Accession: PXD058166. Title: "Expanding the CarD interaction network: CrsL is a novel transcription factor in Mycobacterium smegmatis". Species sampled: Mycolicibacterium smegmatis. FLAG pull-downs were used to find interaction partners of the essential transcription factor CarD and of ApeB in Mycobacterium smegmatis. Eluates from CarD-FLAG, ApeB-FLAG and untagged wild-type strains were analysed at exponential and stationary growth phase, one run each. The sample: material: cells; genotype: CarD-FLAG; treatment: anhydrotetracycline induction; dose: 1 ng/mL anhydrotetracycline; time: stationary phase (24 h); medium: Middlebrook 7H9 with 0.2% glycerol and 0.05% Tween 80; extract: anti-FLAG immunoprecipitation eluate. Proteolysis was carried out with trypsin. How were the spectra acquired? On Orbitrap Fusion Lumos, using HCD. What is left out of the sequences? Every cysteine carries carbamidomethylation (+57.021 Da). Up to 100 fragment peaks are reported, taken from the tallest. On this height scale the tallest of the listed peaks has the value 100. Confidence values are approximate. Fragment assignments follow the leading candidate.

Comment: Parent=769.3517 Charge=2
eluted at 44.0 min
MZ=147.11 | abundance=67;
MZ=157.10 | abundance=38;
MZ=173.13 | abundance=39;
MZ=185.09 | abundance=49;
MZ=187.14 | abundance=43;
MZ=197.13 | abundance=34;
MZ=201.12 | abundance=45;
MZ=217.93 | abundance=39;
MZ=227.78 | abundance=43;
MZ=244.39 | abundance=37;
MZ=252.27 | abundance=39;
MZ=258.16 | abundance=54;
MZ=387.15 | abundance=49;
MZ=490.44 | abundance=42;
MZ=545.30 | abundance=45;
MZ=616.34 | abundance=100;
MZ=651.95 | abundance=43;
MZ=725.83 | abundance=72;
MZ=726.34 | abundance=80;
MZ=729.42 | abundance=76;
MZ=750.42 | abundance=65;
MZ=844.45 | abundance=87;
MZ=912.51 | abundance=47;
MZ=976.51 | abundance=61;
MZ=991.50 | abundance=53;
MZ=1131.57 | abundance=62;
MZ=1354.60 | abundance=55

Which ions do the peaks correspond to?
y5 545.30
y6 616.34
y7 729.42
y8 844.45
y13++ 725.83
b2 185.09
b4 387.15
a2 157.10
y13++ M+1 726.34

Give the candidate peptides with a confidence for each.
SPSDCFDIAVEAAR
ID confidence: confident
Other candidates: none close